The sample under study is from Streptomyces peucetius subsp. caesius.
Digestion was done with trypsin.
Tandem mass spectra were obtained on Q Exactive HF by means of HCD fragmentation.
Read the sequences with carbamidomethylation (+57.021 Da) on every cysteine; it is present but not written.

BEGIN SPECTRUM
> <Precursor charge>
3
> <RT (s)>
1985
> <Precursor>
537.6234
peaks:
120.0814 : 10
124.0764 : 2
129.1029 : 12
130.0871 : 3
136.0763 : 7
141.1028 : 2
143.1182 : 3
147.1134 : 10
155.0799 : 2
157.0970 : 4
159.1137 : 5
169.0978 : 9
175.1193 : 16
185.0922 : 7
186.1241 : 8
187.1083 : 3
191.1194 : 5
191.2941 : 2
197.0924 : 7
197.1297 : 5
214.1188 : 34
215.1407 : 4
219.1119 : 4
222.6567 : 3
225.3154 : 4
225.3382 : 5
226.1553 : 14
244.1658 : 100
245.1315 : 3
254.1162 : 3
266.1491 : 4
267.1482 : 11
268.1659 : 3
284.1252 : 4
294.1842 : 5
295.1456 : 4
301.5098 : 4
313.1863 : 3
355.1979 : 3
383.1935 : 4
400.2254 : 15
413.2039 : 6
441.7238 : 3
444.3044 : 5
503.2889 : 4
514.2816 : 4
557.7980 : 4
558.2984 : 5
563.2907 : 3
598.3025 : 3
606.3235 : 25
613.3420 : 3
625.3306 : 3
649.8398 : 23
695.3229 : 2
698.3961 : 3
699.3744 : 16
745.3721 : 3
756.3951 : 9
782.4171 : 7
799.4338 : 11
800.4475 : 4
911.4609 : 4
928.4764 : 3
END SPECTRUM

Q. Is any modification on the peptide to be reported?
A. No modification to report.

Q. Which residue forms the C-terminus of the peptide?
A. Residue: arginine (R).

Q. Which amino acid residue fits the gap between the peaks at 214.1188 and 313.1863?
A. Gap of 99.0675 observed, consistent with residue mass 99.0684 for valine (V).

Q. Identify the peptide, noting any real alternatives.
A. VNVSPSVEPEELRR
Match confidence: near certain, 99%

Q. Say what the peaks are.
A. y_1 at 175.1193; a_2 at 186.1241; b_2-17 at 197.0924; b_2 at 214.1188; y_3^2 at 222.6567; b_3 at 313.1863; b_4-17 at 383.1935; int. PSVE at 413.2039; y_3 at 444.3044; y_8^2 at 514.2816; y_9^2 at 557.7980; y_9^2 isotope at 558.2984; y_10^2 at 606.3235; int. PEELR at 625.3306; y_11^2 at 649.8398; y_12^2 at 699.3744; y_13^2 at 756.3951; y_6-17 at 782.4171; y_7-17 at 911.4609

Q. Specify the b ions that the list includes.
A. b2 and b3.